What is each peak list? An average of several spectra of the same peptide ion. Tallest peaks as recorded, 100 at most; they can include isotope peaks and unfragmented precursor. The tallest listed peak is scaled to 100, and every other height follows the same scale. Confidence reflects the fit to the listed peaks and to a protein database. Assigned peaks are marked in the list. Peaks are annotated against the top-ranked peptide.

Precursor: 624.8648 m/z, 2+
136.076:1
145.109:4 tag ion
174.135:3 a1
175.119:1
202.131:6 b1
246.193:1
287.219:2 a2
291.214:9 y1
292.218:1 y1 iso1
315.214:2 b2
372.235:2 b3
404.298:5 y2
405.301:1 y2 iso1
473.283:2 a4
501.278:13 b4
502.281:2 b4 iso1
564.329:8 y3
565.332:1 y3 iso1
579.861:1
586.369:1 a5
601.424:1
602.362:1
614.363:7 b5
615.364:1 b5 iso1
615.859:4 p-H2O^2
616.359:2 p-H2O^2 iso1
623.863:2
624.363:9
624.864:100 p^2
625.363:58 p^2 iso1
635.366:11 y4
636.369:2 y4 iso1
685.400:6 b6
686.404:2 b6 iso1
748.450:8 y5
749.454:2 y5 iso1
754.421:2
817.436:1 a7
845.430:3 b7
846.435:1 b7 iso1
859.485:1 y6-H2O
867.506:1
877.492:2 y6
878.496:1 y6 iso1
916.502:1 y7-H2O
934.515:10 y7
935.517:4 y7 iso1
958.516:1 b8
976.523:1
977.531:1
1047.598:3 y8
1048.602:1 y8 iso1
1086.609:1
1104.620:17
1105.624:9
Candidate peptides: {"[iTRAQ4plex]-GIGELAC[Carbamidomethyl]LK[iTRAQ4plex]": "99%"}
Elemental formula: C49[13C]6H97N13[15N]2O15S
Intensity explained: 86%
Cleavages seen: 8 of 8

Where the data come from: The sample derives from Plasmodium falciparum. Fragmentation type: HCD.